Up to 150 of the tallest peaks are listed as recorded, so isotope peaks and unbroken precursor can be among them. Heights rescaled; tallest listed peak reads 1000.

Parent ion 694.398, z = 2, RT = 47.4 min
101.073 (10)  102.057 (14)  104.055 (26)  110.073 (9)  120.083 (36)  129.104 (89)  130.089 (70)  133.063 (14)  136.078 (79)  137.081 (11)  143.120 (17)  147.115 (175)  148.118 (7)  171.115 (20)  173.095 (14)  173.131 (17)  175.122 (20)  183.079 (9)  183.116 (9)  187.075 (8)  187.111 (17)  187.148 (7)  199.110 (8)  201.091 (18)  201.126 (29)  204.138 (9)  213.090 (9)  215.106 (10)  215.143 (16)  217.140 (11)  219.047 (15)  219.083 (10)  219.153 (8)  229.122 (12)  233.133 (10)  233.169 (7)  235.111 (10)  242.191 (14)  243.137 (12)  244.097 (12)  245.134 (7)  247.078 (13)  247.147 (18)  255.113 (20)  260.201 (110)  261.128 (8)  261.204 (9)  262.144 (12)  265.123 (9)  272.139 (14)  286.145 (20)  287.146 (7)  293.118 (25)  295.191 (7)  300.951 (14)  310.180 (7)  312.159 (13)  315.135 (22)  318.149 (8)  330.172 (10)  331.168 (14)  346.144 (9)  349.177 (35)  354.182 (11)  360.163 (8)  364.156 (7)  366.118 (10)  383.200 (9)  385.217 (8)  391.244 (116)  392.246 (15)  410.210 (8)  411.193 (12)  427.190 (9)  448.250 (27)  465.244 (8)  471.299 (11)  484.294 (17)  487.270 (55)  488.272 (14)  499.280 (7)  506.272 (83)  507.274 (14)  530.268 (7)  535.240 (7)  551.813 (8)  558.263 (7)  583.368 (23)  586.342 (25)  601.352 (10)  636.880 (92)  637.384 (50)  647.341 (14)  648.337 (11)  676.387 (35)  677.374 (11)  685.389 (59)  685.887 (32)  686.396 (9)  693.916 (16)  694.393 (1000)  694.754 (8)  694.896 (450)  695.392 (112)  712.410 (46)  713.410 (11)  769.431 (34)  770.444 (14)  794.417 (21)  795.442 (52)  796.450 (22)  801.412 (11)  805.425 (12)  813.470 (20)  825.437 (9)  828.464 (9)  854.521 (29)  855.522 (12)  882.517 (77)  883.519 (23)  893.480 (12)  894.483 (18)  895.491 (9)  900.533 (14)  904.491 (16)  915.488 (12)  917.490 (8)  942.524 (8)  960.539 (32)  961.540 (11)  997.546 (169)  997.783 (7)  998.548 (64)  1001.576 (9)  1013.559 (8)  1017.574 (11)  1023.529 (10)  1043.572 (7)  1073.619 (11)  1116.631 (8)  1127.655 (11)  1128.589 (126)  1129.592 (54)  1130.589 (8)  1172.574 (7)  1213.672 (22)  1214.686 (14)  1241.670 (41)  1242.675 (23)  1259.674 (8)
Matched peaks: 147.115 (y1 +K), 260.201 (y2 +I), 391.244 (y3 +M), 506.272 (y4 +N(deam)), 676.387 (y6 +GI), 805.425 (y7 +E), 904.491 (y8 +V), 1017.574 (y9 +I), 636.880 (y11^2+ +RV), 272.139 (b2 +DR), 484.294 (b4 +VI), 583.368 (b5 +V), 712.410 (b6 +E), 769.431 (b7 +G), 385.217 (b7^2+), 882.517 (b8 +I), 997.546 (b9 +N(deam)), 499.280 (b9^2+), 1128.589 (b10 +M), 1241.670 (b11 +I), 129.104 (y1-H2O), 130.089 (y1-NH3), 242.191 (y2-H2O), 255.113 (b2-NH3), 354.182 (b3-NH3), 854.521 (a8), 1213.672 (a11), 685.389 (prec-H2O^2+), 694.393 (prec^2+), 143.120 (internal-GI-CO), 171.115 (internal-GI), 187.075 (internal-EG), 201.126 (internal-VE-CO), 217.140 (internal-MI-CO), 219.083 (internal-N(deam)M-CO), 229.122 (internal-VE), 245.134 (internal-MI), 247.078 (internal-N(deam)M), 286.145 (internal-VEG), 360.163 (internal-IN(deam)M), 102.057 (imm E), 104.055 (imm M), 148.118 (y1 13C), 261.204 (y2 13C), 287.146 (internal-VEG 13C), 392.246 (y3 13C), 507.274 (y4 13C), 637.384 (y11^2+ 13C), 685.887 (prec-H2O^2+ 13C), 694.896 (prec^2+ 13C), 695.392 (prec^2+ 13C2), 713.410 (b6 13C), 855.522 (a8 13C), 883.519 (b8 13C), 998.548 (b9 13C), 1129.592 (b10 13C), 1130.589 (b10 13C2), 1242.675 (b11 13C)
Ranking:
#1 DRVIVEGIN(deam)MIK (prob. 0.99)
Modifications: deamidation on N9; Elemental formula: C60H106N16O19S; Calculated monoisotopic mass: 1386.7541 Da; Species: Brochothrix thermosphacta

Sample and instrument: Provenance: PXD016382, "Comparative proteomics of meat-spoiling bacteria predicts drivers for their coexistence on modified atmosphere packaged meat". Recorded for this sample: material: bacterial cells; medium: meat simulation medium; time: exponential growth phase. Digest: trypsin. Instrument: Q Exactive HF-X; fragmentation: HCD.